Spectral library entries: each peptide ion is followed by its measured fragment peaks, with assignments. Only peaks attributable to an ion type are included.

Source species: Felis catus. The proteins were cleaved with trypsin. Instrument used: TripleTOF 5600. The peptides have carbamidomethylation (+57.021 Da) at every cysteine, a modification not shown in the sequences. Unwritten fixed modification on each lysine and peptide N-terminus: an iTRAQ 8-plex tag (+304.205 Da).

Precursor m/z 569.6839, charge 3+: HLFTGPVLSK
(110.07 277) Imm-H; (169.13 177) PV-28 internal; (197.13 124) PV internal; (278.18 121) b2^2; (305.21 289) cleaved tag; (414.27 222) a1; (421.74 124) b5-18^2; (442.27 1000) b1;
(451.32 537) y1; (479.27 141) b6^2; (538.34 553) y2; (555.35 317) b2; (651.43 410) y3; (702.43 221) b3; (785.47 117) b4-18; (842.49 114) b5-18;
(860.49 181) b5
Posterior probability: 99%

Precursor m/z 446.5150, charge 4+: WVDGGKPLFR
(159.09 914) Imm-W; (175.12 439) y1; (305.16 268) y2-17; (305.21 465) cleaved tag; (435.27 182) y3; (463.29 432) a1; (491.29 553) b1; (532.33 1000) y4;
(1078.67 295) y7; (1193.70 257) y8
Posterior probability: 99%

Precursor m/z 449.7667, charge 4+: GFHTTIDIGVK
(110.07 701) Imm-H; (185.09 128) TT-18 internal; (203.10 74) TT internal; (305.21 124) cleaved tag; (362.23 505) b1; (481.31 568) a2; (509.30 1000) b2; (538.78 148) b7^2;
(618.36 91) a3; (646.36 452) b3; (729.40 255) b4-18; (747.41 238) b4; (830.44 310) b5-18; (848.46 81) b5; (1058.57 73) b7-18
Posterior probability: 99%

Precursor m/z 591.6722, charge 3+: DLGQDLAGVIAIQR
(157.13 61) LA-28 internal; (158.09 56) y1-17; (175.12 242) y1; (185.13 75) LA internal; (186.09 57) GQ internal; (228.13 52) AGV internal; (242.15 55) IQ internal; (270.18 104) GVI internal;
(286.15 172) y2-17; (301.12 65) GQD internal; (303.18 60) y2; (341.22 111) LAGV internal; (416.26 139) y3; (420.24 788) b1; (487.30 287) y4; (505.33 80) a2;
(533.32 297) b2; (600.38 402) y5; (699.44 58) y6; (718.40 166) b4; (756.47 670) y7; (827.51 456) y8; (833.43 1000) b5; (946.51 84) b6;
(1074.58 87) b8
Posterior probability: 99%